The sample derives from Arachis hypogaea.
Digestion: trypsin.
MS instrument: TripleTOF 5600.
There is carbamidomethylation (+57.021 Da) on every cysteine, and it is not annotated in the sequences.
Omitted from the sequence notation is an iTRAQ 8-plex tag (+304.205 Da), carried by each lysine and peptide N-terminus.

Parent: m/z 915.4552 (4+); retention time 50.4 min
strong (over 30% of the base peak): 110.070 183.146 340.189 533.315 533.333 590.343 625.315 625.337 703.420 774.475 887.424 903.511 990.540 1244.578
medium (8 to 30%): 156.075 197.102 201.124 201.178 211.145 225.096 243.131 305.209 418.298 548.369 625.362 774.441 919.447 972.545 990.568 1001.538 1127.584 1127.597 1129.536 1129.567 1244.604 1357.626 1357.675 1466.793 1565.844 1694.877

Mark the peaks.
y5	625.337
y7 +FD	887.424
y9 +EI	1129.567
y10 +D	1244.578
y11 +I	1357.675
y24^3+	919.447
b1 +L	418.298
b2 +D	533.315
b3 +G	590.343
b4 +L	703.420
b5 +A	774.475
b6 +E	903.511
b7 +S	990.540
b8 +H	1127.597
b11 +PIE	1466.793
b12 +V	1565.844
b13 +E	1694.877
b7-H2O	972.545
internal-SH-CO	197.102
internal-SI	201.124
internal-PI	211.145
internal-SH	225.096
internal-PIE	340.189
Imm-H	110.070

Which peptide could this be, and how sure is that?
LDGLAESHPIEVEVNHAGEIDEIFDSISYR 0.99

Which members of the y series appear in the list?
y5, y7, y9, y10, y11 and y24.

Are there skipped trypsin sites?
None present.

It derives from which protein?
Aminopeptidase (Ahy_A08g038721, A0A445BU74), residues 364 to 393; the same sequence is also encoded elsewhere (other genes: 2).

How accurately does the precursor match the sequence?
Calculated m/z: 915.4599; error: -5.1 ppm.